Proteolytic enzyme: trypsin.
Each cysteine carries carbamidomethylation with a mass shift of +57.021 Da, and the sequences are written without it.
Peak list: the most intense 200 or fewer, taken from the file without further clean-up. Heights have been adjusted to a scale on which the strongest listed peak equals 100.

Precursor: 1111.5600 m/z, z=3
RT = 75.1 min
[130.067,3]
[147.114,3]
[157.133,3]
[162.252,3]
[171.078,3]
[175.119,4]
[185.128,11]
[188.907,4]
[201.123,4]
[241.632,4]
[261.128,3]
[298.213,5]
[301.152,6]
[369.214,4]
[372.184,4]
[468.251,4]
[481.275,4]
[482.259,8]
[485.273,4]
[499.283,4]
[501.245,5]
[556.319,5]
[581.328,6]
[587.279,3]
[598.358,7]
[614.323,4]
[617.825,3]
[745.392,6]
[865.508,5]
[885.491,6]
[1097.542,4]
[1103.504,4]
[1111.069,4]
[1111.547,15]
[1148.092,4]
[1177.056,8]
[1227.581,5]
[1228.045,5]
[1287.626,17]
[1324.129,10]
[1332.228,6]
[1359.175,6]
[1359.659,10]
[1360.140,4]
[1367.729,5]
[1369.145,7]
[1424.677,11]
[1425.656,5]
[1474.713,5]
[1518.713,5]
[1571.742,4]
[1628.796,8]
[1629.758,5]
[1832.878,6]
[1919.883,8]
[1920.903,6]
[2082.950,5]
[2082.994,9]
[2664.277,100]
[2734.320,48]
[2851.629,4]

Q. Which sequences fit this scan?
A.
1. LALSNVAPLTGNVYSGFGFHSAQ[+0.9840]DSALLYYR | good

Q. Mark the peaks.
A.
157.133  a2
175.119  y1
185.128  b2
201.123  LS internal
298.213  b3
301.152  SNV internal
369.214  PLTG internal
481.275  b5-H2O
482.259  b5-NH3
499.283  b5
501.245  y3
581.328  b6-NH3
598.358  b6
614.323  y4
885.491  y7
1177.056  y21 2+
1227.581  y22 2+
1287.626  y11
1324.129  y24-NH3 2+
1359.175  y25-H2O 2+
1359.659  y25-NH3 2+
1424.677  y12
1474.713  y27 2+
1571.742  y13
1628.796  y14
1832.878  y16
1919.883  y17
2082.950  y18
2664.277  y24